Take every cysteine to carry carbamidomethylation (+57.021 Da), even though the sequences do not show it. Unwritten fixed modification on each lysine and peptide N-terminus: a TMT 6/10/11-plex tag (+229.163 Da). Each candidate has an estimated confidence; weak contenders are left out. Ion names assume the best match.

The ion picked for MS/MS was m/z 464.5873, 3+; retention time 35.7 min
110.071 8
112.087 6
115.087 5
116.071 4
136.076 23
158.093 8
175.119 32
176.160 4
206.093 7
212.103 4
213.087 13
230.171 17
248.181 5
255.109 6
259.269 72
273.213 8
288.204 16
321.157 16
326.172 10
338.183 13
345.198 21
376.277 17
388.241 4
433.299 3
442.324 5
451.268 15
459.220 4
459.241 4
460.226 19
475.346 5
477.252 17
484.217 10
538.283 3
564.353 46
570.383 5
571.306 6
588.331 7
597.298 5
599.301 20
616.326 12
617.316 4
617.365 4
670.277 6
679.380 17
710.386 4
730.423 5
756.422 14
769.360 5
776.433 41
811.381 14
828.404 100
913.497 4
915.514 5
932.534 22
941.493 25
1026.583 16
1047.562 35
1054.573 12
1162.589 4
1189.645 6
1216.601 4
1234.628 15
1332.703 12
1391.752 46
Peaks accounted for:
- b5, 828.404
- y4, 564.353
- precursor, 1391.752
- y6, 776.433
- y8, 1047.562
- y1, 175.119
- b6, 941.493
- Imm-Y, 136.076
- y7, 932.534
- b1, 345.198
- b3-NH3, 599.301
- b2, 460.226
- whole tag, 230.171
- y5, 679.380
- a7, 1026.583
- y2-NH3, 321.157
- y3, 451.268
- b5-NH3, 811.381
- y2, 338.183
- internal-PD, 213.087
- b3, 616.326
- b7, 1054.573
- internal-PDL, 326.172
- internal-DRPD, 484.217
- y1-NH3, 158.093
- a3, 588.331
- Imm-R-NH3, 112.087
- y7-NH3, 915.514
- a6, 913.497
Possible peptides: {"DDRPDLIYR": "99%"}
PTMs: only the fixed ones
Elemental formula: C58[13C]4H99N16[15N]O19
Calculated monoisotopic mass: 1390.7408 Da
Mass error: -0.5 ppm
Matched intensity: 67%
Bond coverage: 8 of 8
Source protein: Protein translocase subunit SecA (secA, P28366)
Organism: Bacillus subtilis
Measured neutral mass: 1390.740 Da

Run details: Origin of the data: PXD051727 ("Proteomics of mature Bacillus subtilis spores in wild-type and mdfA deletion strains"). The sample was taken from Bacillus subtilis PY79. The protease here was trypsin. Spectra were acquired on Orbitrap Fusion.